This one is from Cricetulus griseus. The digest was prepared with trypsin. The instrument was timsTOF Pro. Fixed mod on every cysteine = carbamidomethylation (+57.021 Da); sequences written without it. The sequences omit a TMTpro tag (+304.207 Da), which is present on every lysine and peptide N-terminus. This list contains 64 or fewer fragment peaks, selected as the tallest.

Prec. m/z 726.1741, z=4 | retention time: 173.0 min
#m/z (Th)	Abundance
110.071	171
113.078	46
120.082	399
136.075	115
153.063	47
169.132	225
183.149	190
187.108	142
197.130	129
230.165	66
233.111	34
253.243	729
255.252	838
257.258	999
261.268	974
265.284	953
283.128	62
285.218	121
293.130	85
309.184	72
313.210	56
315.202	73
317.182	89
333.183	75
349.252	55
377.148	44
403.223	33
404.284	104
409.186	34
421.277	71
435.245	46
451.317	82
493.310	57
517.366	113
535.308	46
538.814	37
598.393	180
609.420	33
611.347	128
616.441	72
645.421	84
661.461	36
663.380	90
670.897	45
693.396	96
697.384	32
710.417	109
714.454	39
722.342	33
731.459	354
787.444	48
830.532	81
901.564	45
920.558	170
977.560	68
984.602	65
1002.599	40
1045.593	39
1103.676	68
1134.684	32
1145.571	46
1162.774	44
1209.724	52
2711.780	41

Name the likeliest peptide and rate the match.
- VLVDVATFPVYTMGAIPIVCK 90%

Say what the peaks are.
y1 = 451.32 | y2 = 611.35 | y3 = 710.42 | y5 = 920.56 | y10²⁺ = 697.38 | b1 = 404.28 | b2 = 517.37 | b3 = 616.44 | b4 = 731.46 | b5 = 830.53 | b6 = 901.56 | b7 = 1002.60 | y3-NH3 = 693.40 | b7-H2O = 984.60 | imm F = 120.08 | imm Y = 136.08

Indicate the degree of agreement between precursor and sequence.
Calculated m/z: 726.1674; error: +9.2 ppm.